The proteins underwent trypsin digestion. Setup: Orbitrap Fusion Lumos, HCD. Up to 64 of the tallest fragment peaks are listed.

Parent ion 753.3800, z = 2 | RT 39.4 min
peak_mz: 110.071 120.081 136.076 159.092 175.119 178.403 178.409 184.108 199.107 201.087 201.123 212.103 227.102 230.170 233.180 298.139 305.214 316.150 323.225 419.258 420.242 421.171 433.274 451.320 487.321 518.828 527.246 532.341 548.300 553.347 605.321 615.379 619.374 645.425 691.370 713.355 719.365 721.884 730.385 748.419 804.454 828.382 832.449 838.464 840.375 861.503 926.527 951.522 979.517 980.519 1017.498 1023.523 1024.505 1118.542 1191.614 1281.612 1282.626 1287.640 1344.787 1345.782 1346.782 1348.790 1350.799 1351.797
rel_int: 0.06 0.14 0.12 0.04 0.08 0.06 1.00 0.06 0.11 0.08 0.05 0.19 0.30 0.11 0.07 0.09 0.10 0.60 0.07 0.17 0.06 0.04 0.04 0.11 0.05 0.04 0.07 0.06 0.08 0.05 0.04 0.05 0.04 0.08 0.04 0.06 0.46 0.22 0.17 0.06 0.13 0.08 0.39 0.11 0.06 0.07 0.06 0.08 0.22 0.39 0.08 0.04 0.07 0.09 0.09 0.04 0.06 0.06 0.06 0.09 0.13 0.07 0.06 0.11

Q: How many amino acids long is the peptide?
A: Residues: 11.

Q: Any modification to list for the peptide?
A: Reportable modification: yes; a TMTpro tag on the N-terminus.

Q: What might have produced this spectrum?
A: (tmtpro)-NEGNIFPNPEA (99%)

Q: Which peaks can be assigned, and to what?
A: {"F immonium": 120.081, "y2-H2O": 201.087, "y3-H2O": 298.139, "cleaved tag": 305.214, "y3": 316.150, "b1": 419.258, "y5": 527.246, "b2": 548.300, "b3": 605.321, "a4": 691.370, "b4": 719.365, "a5": 804.454, "b5": 832.449, "a6": 951.522, "b6": 979.517}

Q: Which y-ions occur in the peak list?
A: y3 and y5.

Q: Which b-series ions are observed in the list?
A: b1, b2, b3, b4, b5 and b6.